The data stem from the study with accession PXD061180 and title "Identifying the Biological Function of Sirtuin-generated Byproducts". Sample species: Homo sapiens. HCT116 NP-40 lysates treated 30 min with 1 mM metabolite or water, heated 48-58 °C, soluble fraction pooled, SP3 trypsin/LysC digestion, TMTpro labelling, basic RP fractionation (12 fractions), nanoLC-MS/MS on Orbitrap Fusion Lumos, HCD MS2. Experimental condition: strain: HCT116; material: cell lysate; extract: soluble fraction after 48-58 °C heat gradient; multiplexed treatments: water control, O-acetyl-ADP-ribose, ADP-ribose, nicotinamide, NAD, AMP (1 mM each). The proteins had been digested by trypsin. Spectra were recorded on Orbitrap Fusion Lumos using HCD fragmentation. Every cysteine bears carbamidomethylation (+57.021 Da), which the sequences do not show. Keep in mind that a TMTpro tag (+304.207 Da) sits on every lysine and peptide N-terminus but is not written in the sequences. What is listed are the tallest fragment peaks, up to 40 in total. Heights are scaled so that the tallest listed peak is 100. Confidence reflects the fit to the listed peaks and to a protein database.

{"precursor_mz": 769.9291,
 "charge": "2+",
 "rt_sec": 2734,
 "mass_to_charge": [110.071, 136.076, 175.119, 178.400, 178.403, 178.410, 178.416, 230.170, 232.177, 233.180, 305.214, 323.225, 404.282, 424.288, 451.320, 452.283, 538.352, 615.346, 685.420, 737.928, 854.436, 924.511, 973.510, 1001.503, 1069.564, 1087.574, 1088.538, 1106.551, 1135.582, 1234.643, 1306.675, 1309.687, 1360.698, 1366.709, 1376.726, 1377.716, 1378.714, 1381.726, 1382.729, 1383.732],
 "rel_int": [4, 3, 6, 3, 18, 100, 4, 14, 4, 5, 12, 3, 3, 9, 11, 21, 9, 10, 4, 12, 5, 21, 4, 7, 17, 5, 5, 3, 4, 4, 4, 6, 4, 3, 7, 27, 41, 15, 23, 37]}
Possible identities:
- FYE(-h2o)QFSK, 0.90
Modifications: dehydration on E3; Theoretical neutral mass: 1537.8426 Da; Precursor mass error: +0.7 ppm; Matched intensity: 29%; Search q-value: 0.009; Species: Homo sapiens; Stretches of unproven order: E3-Q4
Assigned peaks: 136.076 (imm. Y) | 305.214 (intact tag) | 424.288 (a1) | 451.320 (y1) | 452.283 (b1) | 538.352 (y2) | 615.346 (b2) | 685.420 (y3) | 854.436 (b4) | 924.511 (y5) | 973.510 (a5) | 1001.503 (b5) | 1069.564 (y6-H2O) | 1087.574 (y6) | 1088.538 (b6)